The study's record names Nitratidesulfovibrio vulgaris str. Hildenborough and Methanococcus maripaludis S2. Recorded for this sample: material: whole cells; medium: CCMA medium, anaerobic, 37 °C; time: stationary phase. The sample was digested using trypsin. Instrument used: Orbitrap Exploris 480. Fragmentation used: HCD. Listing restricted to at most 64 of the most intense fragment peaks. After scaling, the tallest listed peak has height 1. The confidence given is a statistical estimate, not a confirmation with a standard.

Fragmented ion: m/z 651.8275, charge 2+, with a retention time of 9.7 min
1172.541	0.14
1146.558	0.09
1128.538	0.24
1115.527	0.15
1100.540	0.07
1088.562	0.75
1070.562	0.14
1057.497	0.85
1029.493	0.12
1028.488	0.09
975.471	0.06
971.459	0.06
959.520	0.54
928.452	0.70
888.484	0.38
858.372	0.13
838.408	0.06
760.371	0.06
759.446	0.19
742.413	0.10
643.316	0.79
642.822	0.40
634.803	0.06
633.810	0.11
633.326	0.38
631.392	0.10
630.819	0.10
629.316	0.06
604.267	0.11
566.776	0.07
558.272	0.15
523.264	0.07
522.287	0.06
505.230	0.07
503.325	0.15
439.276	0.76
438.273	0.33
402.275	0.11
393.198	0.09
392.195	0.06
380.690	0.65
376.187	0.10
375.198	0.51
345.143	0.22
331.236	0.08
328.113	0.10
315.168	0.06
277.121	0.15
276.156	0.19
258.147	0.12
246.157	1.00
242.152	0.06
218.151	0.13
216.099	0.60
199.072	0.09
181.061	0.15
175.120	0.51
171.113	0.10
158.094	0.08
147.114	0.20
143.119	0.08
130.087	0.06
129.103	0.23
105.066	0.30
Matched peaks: 175.120 y_1 +R | 246.157 y_2 +A | 375.198 y_3 +E | 604.267 y_5 +ND | 760.371 y_6 +R | 380.690 y_6 2+ | 523.264 y_9 2+ +GLD | 566.776 y_10 2+ +S | 171.113 b_2 +LG | 258.147 b_3 +S | 315.168 b_4 +G | 928.452 b_9 | 1057.497 b_10 +E | 1128.538 b_11 +A | 158.094 y_1-NH3 | 858.372 y_7-NH3 | 971.459 y_8-NH3 | 1028.488 y_9-NH3 | 1115.527 y_10-NH3 | 1172.541 y_11-NH3 | 143.119 a_2 | 1100.540 a_11 | 642.822 p-H2O 2+ | 643.316 p-NH3 2+
Match: LGSGLDRNDEAR 99%
Chemical formula: C51H87N19O21 | Calculated monoisotopic mass: 1301.6324 Da | Precursor error: +6.2 ppm | Backbone bonds with an ion: 8 of 11 | Protein match: histidine kinase (DVU_0258, Q72FF6) | Taxon: Nitratidesulfovibrio vulgaris | Neutral mass: 1301.640 Da